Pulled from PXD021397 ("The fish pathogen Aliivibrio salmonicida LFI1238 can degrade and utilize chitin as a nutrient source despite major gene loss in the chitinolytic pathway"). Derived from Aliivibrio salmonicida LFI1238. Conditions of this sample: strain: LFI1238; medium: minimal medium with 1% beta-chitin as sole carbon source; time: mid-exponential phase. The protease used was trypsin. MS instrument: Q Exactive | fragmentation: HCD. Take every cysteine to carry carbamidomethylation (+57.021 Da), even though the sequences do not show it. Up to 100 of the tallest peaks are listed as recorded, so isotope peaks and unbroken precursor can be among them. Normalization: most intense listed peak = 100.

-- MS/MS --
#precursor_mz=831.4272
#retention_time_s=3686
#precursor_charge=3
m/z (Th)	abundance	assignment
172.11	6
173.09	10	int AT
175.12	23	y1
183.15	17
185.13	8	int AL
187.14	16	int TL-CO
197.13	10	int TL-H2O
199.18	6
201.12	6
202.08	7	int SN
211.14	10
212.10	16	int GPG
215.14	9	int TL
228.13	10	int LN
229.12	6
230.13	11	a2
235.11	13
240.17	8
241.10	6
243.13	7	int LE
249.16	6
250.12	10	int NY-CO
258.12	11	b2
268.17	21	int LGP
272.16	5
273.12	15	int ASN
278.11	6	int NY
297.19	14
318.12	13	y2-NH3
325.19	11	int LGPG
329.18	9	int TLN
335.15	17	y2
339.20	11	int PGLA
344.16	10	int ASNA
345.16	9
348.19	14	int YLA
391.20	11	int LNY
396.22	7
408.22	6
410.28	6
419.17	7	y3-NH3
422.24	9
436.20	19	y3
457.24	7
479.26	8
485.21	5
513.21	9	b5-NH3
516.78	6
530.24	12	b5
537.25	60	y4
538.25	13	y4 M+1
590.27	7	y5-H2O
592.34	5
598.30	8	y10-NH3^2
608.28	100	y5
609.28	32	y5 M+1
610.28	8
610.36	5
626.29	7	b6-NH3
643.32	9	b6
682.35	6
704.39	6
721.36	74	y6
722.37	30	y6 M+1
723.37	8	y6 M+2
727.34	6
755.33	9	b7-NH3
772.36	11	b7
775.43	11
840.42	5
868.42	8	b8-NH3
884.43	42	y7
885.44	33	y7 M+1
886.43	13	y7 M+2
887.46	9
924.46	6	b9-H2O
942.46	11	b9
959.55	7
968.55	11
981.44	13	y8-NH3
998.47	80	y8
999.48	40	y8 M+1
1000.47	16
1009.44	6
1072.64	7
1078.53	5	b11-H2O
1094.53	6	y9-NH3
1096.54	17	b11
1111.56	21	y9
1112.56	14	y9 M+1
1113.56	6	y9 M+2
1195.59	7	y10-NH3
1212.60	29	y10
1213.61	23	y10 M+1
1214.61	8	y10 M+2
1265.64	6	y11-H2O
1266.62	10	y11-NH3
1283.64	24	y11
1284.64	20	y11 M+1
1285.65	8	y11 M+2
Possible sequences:
- WASNALELGPGLATLNYLATTCR (0.99)
Formula: C110H174N30O34S; Error: +2.7 ppm; Matched intensity: 81%; Bonds covered: 17 of 22; Taxon: Aliivibrio salmonicida